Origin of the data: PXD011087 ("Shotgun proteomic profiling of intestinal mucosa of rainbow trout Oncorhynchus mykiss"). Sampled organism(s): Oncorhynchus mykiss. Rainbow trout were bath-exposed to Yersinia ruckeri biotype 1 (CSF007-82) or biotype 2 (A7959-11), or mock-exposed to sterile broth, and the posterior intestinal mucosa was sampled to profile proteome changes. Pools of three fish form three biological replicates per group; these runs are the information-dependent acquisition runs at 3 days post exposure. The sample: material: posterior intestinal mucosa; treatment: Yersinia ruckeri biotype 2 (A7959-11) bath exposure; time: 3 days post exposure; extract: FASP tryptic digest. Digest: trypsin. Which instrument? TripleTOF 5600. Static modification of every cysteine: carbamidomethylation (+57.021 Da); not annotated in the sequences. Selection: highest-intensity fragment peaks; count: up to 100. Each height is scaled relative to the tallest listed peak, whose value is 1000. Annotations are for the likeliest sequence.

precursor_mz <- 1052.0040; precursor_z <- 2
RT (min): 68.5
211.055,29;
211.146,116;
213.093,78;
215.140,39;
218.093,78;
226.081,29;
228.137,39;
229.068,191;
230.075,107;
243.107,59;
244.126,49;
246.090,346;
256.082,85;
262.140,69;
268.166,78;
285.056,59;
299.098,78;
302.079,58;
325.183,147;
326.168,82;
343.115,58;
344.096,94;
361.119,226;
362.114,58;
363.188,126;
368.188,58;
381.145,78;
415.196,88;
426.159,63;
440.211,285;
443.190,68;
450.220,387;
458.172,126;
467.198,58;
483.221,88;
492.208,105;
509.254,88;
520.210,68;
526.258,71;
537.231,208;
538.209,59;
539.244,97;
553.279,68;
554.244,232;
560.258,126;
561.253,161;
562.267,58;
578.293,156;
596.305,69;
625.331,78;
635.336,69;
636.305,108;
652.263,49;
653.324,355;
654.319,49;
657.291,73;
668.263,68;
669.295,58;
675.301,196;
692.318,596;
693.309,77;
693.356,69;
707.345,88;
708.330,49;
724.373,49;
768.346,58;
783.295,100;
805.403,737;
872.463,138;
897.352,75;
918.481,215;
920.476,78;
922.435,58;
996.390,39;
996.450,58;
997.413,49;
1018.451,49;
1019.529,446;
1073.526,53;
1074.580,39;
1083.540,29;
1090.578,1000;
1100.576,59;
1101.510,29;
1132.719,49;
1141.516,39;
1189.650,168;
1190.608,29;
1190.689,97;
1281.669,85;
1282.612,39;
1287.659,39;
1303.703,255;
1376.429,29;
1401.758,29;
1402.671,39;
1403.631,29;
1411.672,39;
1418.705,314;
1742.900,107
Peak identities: 1090.578 = y10 | 805.403 = y7 | 692.318 = y6 | 1019.529 = y9 | 450.220 = y4 | 653.324 = int PLNDNV | 246.090 = b2 | 1418.705 = y13 | 440.211 = int DPLN | 1303.703 = y12 | 361.119 = b3 | 918.481 = y8 | 675.301 = y6-NH3 | 229.068 = b2-NH3 | 1189.650 = y11 | 561.253 = y5-NH3 | 363.188 = y3 | 458.172 = b4 | 560.258 = y5-H2O | 211.146 = int PL | 230.075 = int ND | 1742.900 = y16 | 783.295 = b7-NH3 | 344.096 = b3-NH3 | 218.093 = a2 | 897.352 = b8-NH3 | 262.140 = y2 | 443.190 = int NDNV | 668.263 = b6-NH3 | 243.107 = int NQ | 244.126 = y2-H2O | 996.390 = b9-NH3 | 215.140 = int TL | 1411.672 = b13
Rank 1: NMDPLNDNVATLLNQSTDK
Confidence in the match: near certain, 99%
Modifications: none | Share of listed intensity explained: 62% | Bonds covered: 14 of 18 | Order taken from the database: N1-M2, L5-N6, N14-Q15, D18-K19